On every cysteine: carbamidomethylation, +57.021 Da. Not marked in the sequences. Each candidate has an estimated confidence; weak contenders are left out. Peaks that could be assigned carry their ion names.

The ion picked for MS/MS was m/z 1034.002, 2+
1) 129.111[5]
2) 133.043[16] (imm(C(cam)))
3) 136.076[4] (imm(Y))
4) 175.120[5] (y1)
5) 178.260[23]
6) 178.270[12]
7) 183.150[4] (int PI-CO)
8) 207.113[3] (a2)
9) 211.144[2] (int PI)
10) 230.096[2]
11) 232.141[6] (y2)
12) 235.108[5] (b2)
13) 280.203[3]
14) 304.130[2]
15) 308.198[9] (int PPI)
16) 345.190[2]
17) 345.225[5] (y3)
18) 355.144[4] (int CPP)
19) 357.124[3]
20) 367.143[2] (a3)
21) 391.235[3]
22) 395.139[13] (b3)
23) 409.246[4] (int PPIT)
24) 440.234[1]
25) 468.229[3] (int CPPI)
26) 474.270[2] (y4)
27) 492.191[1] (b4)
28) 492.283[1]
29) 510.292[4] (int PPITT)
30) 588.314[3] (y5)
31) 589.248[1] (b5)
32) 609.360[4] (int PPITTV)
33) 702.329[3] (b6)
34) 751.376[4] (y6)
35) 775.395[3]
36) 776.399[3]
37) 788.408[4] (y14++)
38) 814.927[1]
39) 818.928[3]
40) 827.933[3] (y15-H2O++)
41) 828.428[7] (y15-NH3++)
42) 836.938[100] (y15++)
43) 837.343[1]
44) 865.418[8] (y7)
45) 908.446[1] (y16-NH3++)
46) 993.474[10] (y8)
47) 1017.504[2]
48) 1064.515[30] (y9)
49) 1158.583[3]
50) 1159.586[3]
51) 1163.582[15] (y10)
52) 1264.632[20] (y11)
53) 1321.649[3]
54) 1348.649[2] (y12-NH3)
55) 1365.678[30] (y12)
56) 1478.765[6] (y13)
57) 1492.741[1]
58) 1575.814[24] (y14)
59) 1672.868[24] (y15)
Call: YACPPITTVAQNYNEIGR (0.99)
Mods: only the fixed ones; Calculated monoisotopic mass: 2065.9891 Da; Explained intensity: 83%; Bonds covered: 16 of 17; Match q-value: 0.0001; Species: Rhizobium etli; Measured neutral mass: 2065.989 Da; Order taken from the database: Y1-A2

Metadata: Sample: Rhizobium etli CFN 42. Conditions of this sample: strain: CFN42; material: free-living cells; setting: free-living culture; time: 6 h growth; medium: minimal medium with ammonium chloride and succinate. Protease for the digest: trypsin. Measured on LTQ (HCD).